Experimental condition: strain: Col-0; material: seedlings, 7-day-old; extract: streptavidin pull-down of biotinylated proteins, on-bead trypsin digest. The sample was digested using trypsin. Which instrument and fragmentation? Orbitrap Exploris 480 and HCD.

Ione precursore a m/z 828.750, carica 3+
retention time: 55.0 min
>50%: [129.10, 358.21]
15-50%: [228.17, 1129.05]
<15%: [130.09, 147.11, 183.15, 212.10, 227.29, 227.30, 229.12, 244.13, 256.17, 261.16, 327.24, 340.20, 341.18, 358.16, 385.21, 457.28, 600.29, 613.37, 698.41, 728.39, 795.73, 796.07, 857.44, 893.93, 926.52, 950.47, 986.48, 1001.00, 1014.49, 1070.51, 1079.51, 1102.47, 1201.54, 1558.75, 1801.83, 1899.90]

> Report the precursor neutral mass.
Take the m/z, subtract 1.00728, multiply what remains by 3, and you get 2483.228 Da.

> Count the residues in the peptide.
The peptide is 22 residues long.

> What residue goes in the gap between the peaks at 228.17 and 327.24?
It works out to 99.07, which fits valine (V) (residue mass 99.07).

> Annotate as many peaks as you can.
{"129.10": "y1-H2O", "130.09": "y1-NH3", "147.11": "y1", "212.10": "internal-PN", "228.17": "b2", "229.12": "internal-VE", "244.13": "y2-NH3", "256.17": "internal-GVV", "261.16": "y2", "327.24": "b3", "340.20": "y3-H2O", "341.18": "y3-NH3", "358.16": "internal-VEE", "358.21": "y3", "457.28": "y4", "613.37": "y6", "698.41": "b6", "728.39": "y7", "795.73": "y21^3", "796.07": "y21^3 M+1", "857.44": "y8", "893.93": "y16^2", "926.52": "b8", "950.47": "y17^2", "986.48": "y9", "1014.49": "b18^2", "1070.51": "y19-H2O^2", "1079.51": "y19^2", "1129.05": "y20^2", "1558.75": "y14"}

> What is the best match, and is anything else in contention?
VKVEEIEVNTDNKEEDGVVPNK
Confidence in the match: near certain, 99%